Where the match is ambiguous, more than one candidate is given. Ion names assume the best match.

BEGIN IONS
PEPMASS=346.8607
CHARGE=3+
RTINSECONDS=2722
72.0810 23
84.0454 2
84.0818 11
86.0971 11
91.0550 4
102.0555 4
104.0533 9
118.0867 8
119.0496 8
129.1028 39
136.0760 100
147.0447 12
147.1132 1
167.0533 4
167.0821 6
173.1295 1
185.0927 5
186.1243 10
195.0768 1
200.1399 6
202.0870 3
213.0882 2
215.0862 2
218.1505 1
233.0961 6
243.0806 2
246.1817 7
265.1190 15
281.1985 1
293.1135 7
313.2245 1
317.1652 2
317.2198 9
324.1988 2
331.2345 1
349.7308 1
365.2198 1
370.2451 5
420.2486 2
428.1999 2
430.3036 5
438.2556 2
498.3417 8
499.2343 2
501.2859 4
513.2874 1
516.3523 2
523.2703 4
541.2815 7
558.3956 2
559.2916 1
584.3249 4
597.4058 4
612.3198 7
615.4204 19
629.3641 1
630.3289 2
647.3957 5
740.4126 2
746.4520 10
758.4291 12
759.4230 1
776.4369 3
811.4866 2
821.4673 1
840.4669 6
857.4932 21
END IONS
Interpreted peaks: 118.0867 y1 | 246.1817 y2 | 317.2198 y3 | 430.3036 y4 | 558.3956 y5 | 615.4204 y6 | 438.2556 y8++ | 293.1135 b2 | 365.2198 y7-NH3++ | 857.4932 y8-H2O | 265.1190 a2 | 186.1243 int(GK) | 200.1399 int(AK) | 313.2245 int(KIA) | 317.1652 int(MGK) | 370.2451 int(GKIA) | 72.0810 Imm-V | 84.0454 Imm-E-H2O | 84.0818 Imm-K-NH3 | 86.0971 Imm-L/I | 102.0555 Imm-E | 104.0533 Imm-M | 136.0760 Imm-Y
Peptide matches:
  YEMGKIAKV: confident, 99%
Calculated monoisotopic mass: 1037.5580 Da
Error: +2.2 ppm
Cleavages seen: 8 of 8
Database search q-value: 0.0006
From protein: Serine/threonine-protein phosphatase 2A regulatory subunit B'' subunit alpha (PPP2R3A, Q06190)
Residues: 747-755
Organism: Homo sapiens
Measured neutral mass: 1037.560 Da
Order taken from the database: none

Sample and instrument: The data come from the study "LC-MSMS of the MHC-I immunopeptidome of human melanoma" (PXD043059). Species: Homo sapiens. Sample conditions: extract: MHC class I immunoprecipitated peptides. Digestion: none; peptides measured without protease treatment. Tandem mass spectra were obtained on orbitrap.